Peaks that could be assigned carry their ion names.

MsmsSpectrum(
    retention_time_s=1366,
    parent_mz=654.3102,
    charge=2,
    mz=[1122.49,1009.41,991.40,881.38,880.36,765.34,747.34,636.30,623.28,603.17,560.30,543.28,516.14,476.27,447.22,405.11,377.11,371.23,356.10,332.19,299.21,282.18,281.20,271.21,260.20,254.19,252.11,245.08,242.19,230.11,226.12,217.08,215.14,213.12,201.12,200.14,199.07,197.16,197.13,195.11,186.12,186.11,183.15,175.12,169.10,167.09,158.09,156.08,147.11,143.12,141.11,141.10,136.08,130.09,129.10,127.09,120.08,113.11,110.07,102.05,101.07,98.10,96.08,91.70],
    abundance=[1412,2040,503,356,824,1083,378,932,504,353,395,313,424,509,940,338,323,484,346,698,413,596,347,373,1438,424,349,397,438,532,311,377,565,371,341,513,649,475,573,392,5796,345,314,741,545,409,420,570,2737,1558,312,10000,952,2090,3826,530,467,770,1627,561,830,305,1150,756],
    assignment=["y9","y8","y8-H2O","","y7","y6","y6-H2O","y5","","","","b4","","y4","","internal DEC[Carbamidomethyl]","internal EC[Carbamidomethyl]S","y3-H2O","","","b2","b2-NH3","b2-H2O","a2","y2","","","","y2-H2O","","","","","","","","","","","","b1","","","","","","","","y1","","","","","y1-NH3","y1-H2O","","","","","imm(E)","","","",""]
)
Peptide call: [Carbamidomethyl]-KLEDEC[Carbamidomethyl]SELK
Estimated confidence: high, 85%
Elemental formula: C53H90N14O22S
Calculated mass: 1306.6075 Da
Share of listed intensity explained: 46%
Backbone bonds with an ion: 8 of 9

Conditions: Proteins were cut into peptides with trypsin. How were the ions fragmented? By HCD.